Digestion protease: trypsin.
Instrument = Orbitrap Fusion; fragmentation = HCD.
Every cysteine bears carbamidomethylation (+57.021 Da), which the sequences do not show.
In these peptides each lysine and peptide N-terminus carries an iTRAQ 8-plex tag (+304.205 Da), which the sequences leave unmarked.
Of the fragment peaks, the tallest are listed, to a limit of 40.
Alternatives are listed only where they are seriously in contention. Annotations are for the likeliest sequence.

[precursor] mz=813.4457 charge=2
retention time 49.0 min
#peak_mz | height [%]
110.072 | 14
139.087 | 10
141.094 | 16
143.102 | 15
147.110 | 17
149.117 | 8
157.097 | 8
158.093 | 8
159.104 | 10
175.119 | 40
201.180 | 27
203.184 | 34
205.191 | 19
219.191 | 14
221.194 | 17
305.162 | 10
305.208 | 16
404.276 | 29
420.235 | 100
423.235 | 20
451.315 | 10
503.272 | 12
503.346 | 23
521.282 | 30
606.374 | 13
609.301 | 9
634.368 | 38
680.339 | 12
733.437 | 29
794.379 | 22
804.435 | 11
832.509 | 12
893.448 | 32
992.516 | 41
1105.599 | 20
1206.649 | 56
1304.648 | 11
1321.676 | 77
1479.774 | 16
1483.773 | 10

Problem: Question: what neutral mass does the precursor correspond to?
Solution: Multiplying (m/z − 1.00728) by 2 gives a neutral mass of 1624.877 Da.

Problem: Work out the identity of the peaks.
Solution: 158.093 is y1-17; 175.119 is y1; 305.162 is y2-17; 420.235 is b1; 423.235 is y3; 503.272 is b2-18; 521.282 is b2; 606.374 is a3; 609.301 is y5; 634.368 is b3; 680.339 is y6; 733.437 is b4; 794.379 is y7; 804.435 is prec-18^2; 832.509 is b5; 893.448 is y8; 992.516 is y9; 1105.599 is y10; 1206.649 is y11

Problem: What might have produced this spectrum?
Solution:
- DTIVVNAGETFR, probability 0.99